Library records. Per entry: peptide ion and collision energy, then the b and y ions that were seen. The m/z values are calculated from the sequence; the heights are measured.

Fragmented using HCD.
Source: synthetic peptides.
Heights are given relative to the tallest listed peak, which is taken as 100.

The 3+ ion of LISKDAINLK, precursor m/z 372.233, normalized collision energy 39
147.113,100 [y1+]
227.175,16 [b2+]
260.197,64 [y2+]
374.240,47 [y3+]
428.250,6 [b8++]
487.324,11 [y4+]
558.361,23 [y5+]
628.366,9 [b6+]
673.388,54 [y6+]
801.483,5 [y7+]
888.515,8 [y8+]

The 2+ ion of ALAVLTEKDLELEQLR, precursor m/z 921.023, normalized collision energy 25
175.119,25 [y1+]
185.128,12 [b2+]
256.166,69 [b3+]
288.203,6 [y2+]
355.234,94 [b4+]
416.262,31 [y3+]
468.318,31 [b5+]
545.304,56 [y4+]
569.366,19 [b6+]
658.388,38 [y5+]
687.367,31 [y11++]
698.408,19 [b7+]
743.909,81 [y12++]
787.431,25 [y6+]
793.443,75 [y13++]
826.503,12 [b8+]
828.962,75 [y14++]
885.504,12 [y15++]
900.515,50 [y7+]
941.530,38 [b9+]
1015.542,88 [y8+]
1054.614,19 [b10+]
1143.637,69 [y9+]
1183.657,19 [b11+]
1272.679,56 [y10+]
1296.741,6 [b12+]
1373.727,100 [y11+]
1425.784,12 [b13+]
1486.811,69 [y12+]
1666.926,6 [b15+]

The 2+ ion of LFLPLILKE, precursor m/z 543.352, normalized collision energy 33
148.060,3 [y1+]
261.160,100 [b2+]
276.155,21 [y2+]
356.734,28 [y6++]
374.244,5 [b3+]
389.239,20 [y3+]
413.276,4 [y7++]
471.297,4 [b4+]
502.324,13 [y4+]
584.381,5 [b5+]
615.408,8 [y5+]
697.465,3 [b6+]
712.460,71 [y6+]
825.544,28 [y7+]
972.613,6 [y8+]

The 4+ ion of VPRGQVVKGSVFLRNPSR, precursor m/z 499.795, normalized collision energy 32
175.119,10 [y1+]
269.658,8 [b5++]
319.193,8 [b6++]
359.204,4 [y3+]
420.911,14 [y11+++]
445.254,2 [y7++]
453.933,4 [y12+++]
461.285,2 [b9++]
473.247,4 [y4+]
494.788,2 [y8++]
538.310,33 [b5+]
546.658,4 [b15+++]
566.815,100 [y10++]
630.862,78 [y11++]
633.034,39 [y17+++]
637.378,33 [b6+]
680.396,14 [y12++]
736.446,20 [b7+]

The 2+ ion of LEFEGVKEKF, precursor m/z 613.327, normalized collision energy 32
166.086,15 [y1+]
243.134,100 [b2+]
294.181,15 [y2+]
354.208,2 [y6++]
390.202,12 [b3+]
418.729,6 [y7++]
423.224,7 [y3+]
492.263,39 [y8++]
519.245,3 [b4+]
530.787,2 [b9++]
551.319,29 [y4+]
556.785,13 [y9++]
576.266,2 [b5+]
650.387,7 [y5+]
675.335,3 [b6+]
707.409,54 [y6+]
836.451,40 [y7+]
932.472,7 [b8+]
983.520,81 [y8+]
1060.567,3 [b9+]
1112.562,18 [y9+]